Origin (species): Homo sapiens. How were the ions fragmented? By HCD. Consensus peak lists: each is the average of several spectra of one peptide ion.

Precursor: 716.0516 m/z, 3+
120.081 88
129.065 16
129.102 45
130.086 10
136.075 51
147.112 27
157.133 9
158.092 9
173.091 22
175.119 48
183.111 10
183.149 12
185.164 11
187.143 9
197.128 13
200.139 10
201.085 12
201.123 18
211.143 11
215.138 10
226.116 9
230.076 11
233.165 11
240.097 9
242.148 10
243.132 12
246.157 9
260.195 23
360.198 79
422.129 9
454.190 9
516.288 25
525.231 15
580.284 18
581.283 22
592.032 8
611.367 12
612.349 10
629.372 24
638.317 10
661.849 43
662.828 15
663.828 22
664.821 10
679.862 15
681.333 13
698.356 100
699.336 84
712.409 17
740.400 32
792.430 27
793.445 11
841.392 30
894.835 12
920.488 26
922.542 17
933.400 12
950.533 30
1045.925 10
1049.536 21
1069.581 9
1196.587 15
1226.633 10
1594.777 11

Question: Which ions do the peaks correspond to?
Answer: 120.081 [b2-NH3^2+], 136.075 [imm Y], 158.092 [y1-NH3], 175.119 [y1], 516.288 [y4], 611.367 [b5], 612.349 [y5-NH3], 629.372 [y5], 712.409 [a6], 740.400 [b6], 792.430 [y6], 793.445 [y6 isotope], 920.488 [y7], 922.542 [a8], 950.533 [b8], 1049.536 [y8], 1196.587 [y9], 1226.633 [b10]

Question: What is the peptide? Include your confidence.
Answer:
  VRQNLEPLFEQYINNLR: almost certain

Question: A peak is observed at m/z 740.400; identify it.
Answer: m/z 740.400, ion b6, the first 6 residues (VRQNLE), charge 1+.